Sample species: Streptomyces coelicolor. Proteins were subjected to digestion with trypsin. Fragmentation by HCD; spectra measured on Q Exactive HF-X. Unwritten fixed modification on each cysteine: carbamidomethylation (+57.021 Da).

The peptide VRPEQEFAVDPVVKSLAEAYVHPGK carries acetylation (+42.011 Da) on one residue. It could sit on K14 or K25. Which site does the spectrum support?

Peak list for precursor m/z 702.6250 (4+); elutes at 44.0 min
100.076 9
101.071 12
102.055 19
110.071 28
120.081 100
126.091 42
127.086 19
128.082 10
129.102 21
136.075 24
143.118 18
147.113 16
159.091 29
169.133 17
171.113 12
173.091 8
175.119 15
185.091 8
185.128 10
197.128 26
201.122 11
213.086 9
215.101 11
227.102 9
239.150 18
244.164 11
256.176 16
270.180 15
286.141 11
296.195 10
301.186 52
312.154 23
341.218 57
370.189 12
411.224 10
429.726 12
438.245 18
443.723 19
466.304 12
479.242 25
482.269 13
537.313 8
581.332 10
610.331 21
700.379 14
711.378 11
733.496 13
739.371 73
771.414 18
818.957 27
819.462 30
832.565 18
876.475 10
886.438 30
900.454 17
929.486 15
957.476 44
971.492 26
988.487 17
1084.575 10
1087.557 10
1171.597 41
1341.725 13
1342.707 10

A modification at K14 accounts for y3 at 301.186, y7 at 771.414 and y9 at 971.492, whereas one at K25 does not. VRPEQEFAVDPVVK(+42.01)SLAEAYVHPGK, with K14 as the site.

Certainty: 99%
What each peak is: 101.07 imm Q, 102.06 imm E, 110.07 imm H, 120.08 b2-NH3(2+), 126.09 imm K(ac)-NH3, 129.10 y1-H2O, 136.08 imm Y, 143.12 imm K(ac), 147.11 y1, 169.13 int PV-CO, 171.11 int AV, 185.09 int DP-CO, 185.13 int LA, 197.13 int PV, 201.12 int SL, 213.09 int DP, 215.10 int VD, 227.10 int PE, 239.15 b2-NH3, 256.18 b2, 270.18 int VK(+42.01), 286.14 int AVD, 296.20 int PVV, 301.19 y3, 312.15 int VDP, 370.19 b6(2+), 411.22 int VDPV, 438.25 y4, 443.72 b7(2+), 466.30 int PVVK(+42.01), 479.24 b8(2+), 482.27 b4, 537.31 y5, 610.33 b5, 700.38 y6, 711.38 a6, 739.37 b6, 771.41 y7, 818.96 y15(2+), 819.46 y15(2+) M+1, 876.48 y16(2+), 886.44 b7, 900.45 y8, 929.49 a8, 957.48 b8, 971.49 y9, 1084.58 y10